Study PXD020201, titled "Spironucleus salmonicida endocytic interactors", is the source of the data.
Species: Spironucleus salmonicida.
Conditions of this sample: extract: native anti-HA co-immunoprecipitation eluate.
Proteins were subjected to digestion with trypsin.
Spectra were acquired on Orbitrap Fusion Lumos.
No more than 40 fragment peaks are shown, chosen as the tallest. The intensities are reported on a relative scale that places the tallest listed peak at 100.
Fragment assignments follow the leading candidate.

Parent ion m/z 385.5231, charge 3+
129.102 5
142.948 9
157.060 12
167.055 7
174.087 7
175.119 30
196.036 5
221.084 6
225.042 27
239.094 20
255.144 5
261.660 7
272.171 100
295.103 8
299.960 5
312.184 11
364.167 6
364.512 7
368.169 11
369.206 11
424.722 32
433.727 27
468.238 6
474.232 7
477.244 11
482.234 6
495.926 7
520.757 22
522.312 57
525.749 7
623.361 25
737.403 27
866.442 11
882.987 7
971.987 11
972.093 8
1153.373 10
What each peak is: 174.087 a2, 175.119 y1, 255.144 y2-NH3, 261.660 y4++, 272.171 y2, 312.184 y5++, 369.206 y6++, 424.722 y7-H2O++, 433.727 y7++, 468.238 y8-H2O++, 477.244 y8++, 520.757 y9++, 522.312 y4, 623.361 y5, 737.403 y6, 866.442 y7
Proposed peptide: NSSENTHIPR
Match confidence: confident
Monoisotopic mass: 1153.5476 Da
Mass error: -0.1 ppm
Bonds covered: 8 of 9
From protein: Pescadillo cell cycle regulator (SS50377_15199, V6LJX1)
Order not shown by the fragments: H7-I8